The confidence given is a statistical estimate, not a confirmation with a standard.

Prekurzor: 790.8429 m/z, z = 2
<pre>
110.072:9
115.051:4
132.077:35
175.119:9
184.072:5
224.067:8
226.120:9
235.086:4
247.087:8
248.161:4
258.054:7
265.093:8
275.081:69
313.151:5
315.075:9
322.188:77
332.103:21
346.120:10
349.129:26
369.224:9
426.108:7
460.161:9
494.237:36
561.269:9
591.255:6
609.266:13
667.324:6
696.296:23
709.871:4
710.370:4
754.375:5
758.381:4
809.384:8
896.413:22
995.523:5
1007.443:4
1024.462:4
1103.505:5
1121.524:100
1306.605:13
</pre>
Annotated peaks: 175.119 y1; 322.188 y2; 494.237 y4; 609.266 y5; 696.296 y6; 809.384 y7; 896.413 y8; 1024.462 y9; 1121.524 y10; 561.269 y10^2+; 1306.605 y12; 275.081 b2; 332.103 b3; 460.161 b4; 591.255 y5-18; 1007.443 y9-17; 1103.505 y10-18; 258.054 b2-17; 315.075 b3-17; 247.087 a2; 226.120 int. QP; 313.151 int. PQS; 346.120 int. C[+57.0215]GQ
Top hit: NC[+57.0215]GQPQSLSN[+0.9840]GDFR 99%
Molecular formula: C63H97N21O25S | Mass error: +1.7 ppm | Matched intensity: 77%

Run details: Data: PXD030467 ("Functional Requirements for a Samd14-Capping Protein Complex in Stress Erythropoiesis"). Mouse G1E-ΔEnh erythroid cells lacking Samd14 were engineered to express HA-tagged Samd14 or empty vector. Anti-HA pulldowns were analysed by mass spectrometry to find Samd14-interacting proteins, such as the actin capping protein complex. HA-agarose pulldown from NP-40 lysates, SDS-PAGE in-gel reduction, alkylation, trypsin digestion; LC-MS/MS on a 2 h gradient, Waters CSH C18 column, U3000 nanoRSLC coupled to Q Exactive HF. Recorded for this sample: organism: Mus musculus; material: G1E-ΔEnh cells, anti-HA pulldown.